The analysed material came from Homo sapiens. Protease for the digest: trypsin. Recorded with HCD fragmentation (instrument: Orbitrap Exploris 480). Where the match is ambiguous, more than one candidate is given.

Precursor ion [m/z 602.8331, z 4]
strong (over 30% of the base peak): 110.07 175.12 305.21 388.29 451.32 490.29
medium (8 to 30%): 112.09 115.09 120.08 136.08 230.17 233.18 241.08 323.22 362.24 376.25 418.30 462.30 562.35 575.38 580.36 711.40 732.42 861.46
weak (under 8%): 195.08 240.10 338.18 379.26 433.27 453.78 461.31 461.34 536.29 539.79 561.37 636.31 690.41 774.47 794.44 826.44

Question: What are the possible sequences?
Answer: (tmtpro)-GQIEEQK(tmtpro)EM(ox)MEK(tmtpro) (confidence 95%) or (tmtpro)-GQIEEQK(tmtpro)EMM(ox)EK(tmtpro) (confidence 5%)
Positional isomers that this scan does not fully resolve.

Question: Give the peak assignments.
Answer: cleaved tag (305.21) | b1 (362.24) | y1 (451.32) | a2 (462.30) | b2 (490.29) | int QK(tmtpro) (561.37) | y2-18 (562.35) | a3 (575.38) | y2 (580.36) | int EQK(tmtpro) (690.41) | y3 (711.40) | b4 (732.42) | y4-64 (794.44) | b5 (861.46)

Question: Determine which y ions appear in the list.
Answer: y1, y2 and y3.